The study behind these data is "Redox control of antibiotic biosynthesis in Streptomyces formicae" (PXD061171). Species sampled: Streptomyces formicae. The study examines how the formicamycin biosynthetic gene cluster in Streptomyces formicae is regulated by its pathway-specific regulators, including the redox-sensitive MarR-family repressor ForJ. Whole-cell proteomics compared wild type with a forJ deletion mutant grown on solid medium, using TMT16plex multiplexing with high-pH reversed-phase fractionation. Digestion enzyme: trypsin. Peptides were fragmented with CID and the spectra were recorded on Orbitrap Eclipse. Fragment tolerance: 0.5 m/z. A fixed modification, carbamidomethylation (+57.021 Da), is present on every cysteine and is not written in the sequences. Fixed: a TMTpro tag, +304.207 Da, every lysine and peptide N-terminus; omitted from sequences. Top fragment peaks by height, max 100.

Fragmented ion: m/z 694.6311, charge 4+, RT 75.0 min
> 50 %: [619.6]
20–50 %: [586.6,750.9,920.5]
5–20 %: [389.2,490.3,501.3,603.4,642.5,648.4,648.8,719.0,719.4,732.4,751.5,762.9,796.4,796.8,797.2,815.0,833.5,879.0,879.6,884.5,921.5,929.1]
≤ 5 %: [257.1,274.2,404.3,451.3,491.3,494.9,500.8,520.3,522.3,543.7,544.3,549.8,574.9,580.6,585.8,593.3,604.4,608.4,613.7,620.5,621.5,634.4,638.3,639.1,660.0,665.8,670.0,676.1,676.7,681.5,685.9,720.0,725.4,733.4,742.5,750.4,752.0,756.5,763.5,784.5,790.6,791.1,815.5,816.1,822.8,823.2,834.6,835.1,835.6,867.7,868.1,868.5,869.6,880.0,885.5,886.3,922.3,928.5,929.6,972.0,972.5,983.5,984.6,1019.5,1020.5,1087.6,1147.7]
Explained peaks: [(274.2, "y2"), (389.2, "y3"), (490.3, "y4"), (603.4, "y5"), (732.4, "y6"), (833.5, "y7"), (920.5, "y8"), (1019.5, "y9"), (1147.7, "y10"), (608.4, "b5 2+"), (750.9, "b8 2+"), (815.0, "b9 2+"), (879.0, "b10 2+"), (928.5, "b11 2+"), (501.3, "y9-H2O 2+"), (491.3, "y4 iso1"), (604.4, "y5 iso1"), (733.4, "y6 iso1"), (834.6, "y7 iso1"), (921.5, "y8 iso1")]
First choice: VYTDKDGIQQVSTEITDVR
Estimated confidence: secure
Not ruled out: none
Chemical formula: C108[13C]14H201N27[15N]4O41
Precursor error: +0.2 ppm
Explained intensity: 28%
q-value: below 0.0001
Precursor neutral mass: 2774.495 Da